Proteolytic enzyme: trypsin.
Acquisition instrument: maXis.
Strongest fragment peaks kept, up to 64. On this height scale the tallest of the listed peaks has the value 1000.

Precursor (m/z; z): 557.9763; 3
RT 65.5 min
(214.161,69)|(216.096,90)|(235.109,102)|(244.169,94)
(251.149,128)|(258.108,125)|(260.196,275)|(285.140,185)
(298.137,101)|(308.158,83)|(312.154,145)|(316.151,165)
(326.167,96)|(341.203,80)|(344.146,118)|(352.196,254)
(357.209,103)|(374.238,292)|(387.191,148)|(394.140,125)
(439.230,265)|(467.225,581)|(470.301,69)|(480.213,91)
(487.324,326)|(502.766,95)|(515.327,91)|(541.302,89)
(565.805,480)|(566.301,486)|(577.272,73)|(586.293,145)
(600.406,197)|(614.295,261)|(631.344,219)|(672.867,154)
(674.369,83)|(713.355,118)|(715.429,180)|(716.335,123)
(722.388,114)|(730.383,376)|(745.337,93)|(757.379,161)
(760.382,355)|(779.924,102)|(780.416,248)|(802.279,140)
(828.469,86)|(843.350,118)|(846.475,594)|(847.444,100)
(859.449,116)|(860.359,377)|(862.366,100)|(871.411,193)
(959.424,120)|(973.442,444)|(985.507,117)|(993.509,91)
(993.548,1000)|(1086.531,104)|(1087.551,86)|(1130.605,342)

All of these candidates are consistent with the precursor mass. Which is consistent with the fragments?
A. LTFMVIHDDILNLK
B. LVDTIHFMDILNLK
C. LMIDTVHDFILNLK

Option B.

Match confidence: 0.99
Assigned peaks:
260.196 y2
374.238 y3
487.324 y4
244.169 y4++
600.406 y5
715.429 y6
846.475 y7
993.548 y8
1130.605 y9
565.805 y9++
672.867 y11++
730.383 y12++
779.924 y13++
357.209 y3-NH3
470.301 y4-NH3
828.469 y7-H2O
298.137 int VDT-H2O
316.151 int VDT
352.196 int TIH
467.225 int DTIH